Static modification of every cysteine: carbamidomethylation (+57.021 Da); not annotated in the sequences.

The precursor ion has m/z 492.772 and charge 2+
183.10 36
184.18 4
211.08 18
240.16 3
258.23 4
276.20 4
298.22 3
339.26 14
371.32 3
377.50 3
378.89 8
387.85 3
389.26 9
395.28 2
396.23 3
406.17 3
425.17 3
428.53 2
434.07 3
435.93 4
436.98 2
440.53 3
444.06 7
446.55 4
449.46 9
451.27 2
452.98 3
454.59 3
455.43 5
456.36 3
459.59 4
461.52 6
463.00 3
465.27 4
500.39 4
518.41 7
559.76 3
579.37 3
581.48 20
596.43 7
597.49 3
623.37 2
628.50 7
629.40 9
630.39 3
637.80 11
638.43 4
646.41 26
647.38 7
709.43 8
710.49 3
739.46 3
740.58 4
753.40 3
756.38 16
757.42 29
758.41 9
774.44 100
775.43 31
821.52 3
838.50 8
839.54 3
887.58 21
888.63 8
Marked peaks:
| m/z | ion |
|---|---|
| 183.10 | a2 |
| 211.08 | b2 |
| 258.23 | y2-H2O |
| 276.20 | y2 |
| 339.26 | b3 |
| 371.32 | y3-H2O |
| 378.89 | y6-H2O++ |
| 389.26 | y3 |
| 500.39 | y4-H2O |
| 518.41 | y4 |
| 579.37 | b5-NH3 |
| 596.43 | b5 |
| 597.49 | b5 iso1 |
| 629.40 | y5-NH3 |
| 630.39 | y5-NH3 iso1 |
| 646.41 | y5 |
| 647.38 | y5 iso1 |
| 709.43 | b6 |
| 710.49 | b6 iso1 |
| 756.38 | y6-H2O |
| 757.42 | y6-NH3 |
| 758.41 | y6-NH3 iso1 |
| 774.44 | y6 |
| 775.43 | y6 iso1 |
| 821.52 | b7-NH3 |
| 838.50 | b7 |
| 839.54 | b7 iso1 |
| 887.58 | y7 |
| 888.63 | y7 iso1 |
Proposed peptide: PIQQELEK
Chance of being right: 0.99
PTMs: none
Molecular formula: C43H73N11O15
Intensity explained: 73%
Bonds covered: 7 of 7
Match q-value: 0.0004
Taxon: Mesomycoplasma hyopneumoniae

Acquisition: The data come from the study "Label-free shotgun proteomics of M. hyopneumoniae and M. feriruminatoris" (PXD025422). The study's record names Mesomycoplasma hyopneumoniae 232 and Mycoplasma feriruminatoris. Sample details: strain: 232; material: cells; medium: Hayflick medium without glucose with 0.5% sodium pyruvate; time: 48 h growth. Protease for the digest: trypsin. Which instrument and fragmentation? LTQ Orbitrap Velos and CID. Low-resolution MS/MS; allow 0.5 m/z on fragment masses.